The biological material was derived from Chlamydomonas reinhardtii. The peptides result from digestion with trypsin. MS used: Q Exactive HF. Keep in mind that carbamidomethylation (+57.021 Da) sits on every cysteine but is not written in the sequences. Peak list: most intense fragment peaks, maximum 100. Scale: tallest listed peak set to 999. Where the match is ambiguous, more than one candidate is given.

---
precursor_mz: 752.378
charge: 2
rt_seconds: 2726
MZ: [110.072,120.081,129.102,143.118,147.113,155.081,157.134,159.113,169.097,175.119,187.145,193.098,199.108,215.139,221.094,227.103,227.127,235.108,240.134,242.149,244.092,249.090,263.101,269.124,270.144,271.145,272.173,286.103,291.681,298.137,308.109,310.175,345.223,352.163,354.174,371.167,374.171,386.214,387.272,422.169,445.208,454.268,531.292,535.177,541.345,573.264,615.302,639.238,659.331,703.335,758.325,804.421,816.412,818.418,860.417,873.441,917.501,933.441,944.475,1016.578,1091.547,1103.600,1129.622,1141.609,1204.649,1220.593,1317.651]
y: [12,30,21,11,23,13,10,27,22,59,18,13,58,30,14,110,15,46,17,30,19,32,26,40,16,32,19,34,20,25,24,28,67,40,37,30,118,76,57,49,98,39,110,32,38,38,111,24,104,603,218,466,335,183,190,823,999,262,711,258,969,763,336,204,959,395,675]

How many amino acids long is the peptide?
15 residues.

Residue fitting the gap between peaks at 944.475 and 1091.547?
Gap 147.072: phenylalanine (F), residue mass 147.068.

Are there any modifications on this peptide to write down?
No, nothing to report.

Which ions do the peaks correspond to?
175.119 is y(1), 345.223 is y(3), 531.292 is y(5), 703.335 is y(7), 816.412 is y(8), 873.441 is y(9), 944.475 is y(10), 1091.547 is y(11), 1220.593 is y(12), 1317.651 is y(13), 659.331 is y(13)²⁺, 169.097 is b(2)-H2O, 159.113 is a(2), 199.108 is internal PE-CO, 227.103 is internal PE, 242.149 is internal AGL, 244.092 is internal GDA, 374.171 is internal PEF, 445.208 is internal PEFA, 120.081 is imm(F)

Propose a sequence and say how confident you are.
SVPEFAGLGDADVAR
Assignment confidence: 0.99

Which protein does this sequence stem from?
Uncharacterized protein (CHLRE_16g659950v5, A8J8M5), residues 289 to 303; number of other genes with the same peptide: 1.

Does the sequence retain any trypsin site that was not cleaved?
None were missed.

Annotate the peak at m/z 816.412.
The peak at m/z 816.412 belongs to y(8), i.e. the last 8 residues (LGDADVAR), charge 1+.

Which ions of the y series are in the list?
y1, y3, y5, y7, y8, y9, y10, y11, y12 and y13.